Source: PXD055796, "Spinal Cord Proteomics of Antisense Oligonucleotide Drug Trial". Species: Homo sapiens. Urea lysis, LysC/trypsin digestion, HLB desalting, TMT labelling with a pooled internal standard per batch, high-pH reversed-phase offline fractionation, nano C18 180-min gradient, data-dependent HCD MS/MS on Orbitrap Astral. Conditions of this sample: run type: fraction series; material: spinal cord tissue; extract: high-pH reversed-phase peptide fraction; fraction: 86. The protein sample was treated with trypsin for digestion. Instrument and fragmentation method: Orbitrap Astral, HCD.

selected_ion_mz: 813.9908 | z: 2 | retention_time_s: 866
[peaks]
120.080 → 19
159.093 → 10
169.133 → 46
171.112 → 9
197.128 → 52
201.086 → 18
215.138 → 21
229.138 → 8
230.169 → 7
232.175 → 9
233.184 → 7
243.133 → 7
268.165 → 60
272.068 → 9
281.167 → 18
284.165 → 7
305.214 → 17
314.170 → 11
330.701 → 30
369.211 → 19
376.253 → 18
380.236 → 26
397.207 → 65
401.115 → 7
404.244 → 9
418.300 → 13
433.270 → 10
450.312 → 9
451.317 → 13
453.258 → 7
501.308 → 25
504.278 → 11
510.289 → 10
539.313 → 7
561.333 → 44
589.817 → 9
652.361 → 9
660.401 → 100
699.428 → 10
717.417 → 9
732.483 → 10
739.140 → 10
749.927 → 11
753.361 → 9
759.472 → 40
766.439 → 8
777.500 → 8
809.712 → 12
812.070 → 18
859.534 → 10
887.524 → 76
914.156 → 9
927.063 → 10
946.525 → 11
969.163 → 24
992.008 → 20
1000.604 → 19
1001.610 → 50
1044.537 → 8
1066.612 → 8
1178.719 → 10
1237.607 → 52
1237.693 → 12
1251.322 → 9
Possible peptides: {"[TMTpro]-AGQVVQIPVAEIV": "confident"}
PTMs: a TMTpro tag on the N-terminus
Monoisotopic mass: 1625.9677 Da
Error: -0.4 ppm
Matched intensity: 39%
Bond coverage: 7 of 12
Source protein: Plasma membrane calcium-transporting ATPase 2 (ATP2B2, Q01814)
Location: 197-209
Protein's organism: Homo sapiens
Peaks accounted for: 376.253 b1, 433.270 b2, 561.333 b3, 660.401 b4, 759.472 b5, 887.524 b6, 1000.604 b7, 1178.719 b9-H2O, 859.534 a6, 268.165 int PVA, 314.170 int AEI, 397.207 int PVAE, 510.289 int PVAEI, 305.214 tag ion